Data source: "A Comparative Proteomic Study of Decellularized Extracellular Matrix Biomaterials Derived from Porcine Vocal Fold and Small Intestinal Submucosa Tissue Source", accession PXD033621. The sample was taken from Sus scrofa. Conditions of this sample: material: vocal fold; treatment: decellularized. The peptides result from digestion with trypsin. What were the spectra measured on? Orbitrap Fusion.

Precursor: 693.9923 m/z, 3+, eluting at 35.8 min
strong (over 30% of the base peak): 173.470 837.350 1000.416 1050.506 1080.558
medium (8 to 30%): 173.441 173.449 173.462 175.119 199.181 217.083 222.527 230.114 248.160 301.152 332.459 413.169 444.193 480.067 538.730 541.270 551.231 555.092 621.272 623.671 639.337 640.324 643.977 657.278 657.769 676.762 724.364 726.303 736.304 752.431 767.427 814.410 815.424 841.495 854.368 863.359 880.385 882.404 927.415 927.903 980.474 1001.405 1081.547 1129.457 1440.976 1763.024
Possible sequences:
  LLKPGEEPSEYTDEEDTK (99%)
Chemical formula: C89H138N20O37 | Theoretical neutral mass: 2078.9532 Da | Precursor error: +0.9 ppm | Bond coverage: 9 of 17 | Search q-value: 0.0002 | Source protein: Membrane-associated progesterone receptor component 1 (PGRMC2, A0A4X1VFE0) | Protein's organism: Sus scrofa | Order taken from the database: P4-E7, P8-S9, E14-D16, T17-K18
Labelled peaks:
ion	m/z
y2	248.160
y5	621.272
y6	736.304
y7	837.350
y8	1000.416
y9	1129.457
y11++	657.278
y15++	863.359
y16++	927.415
b7	767.427
b10	1080.558
a2	199.181
internal PGEE	413.169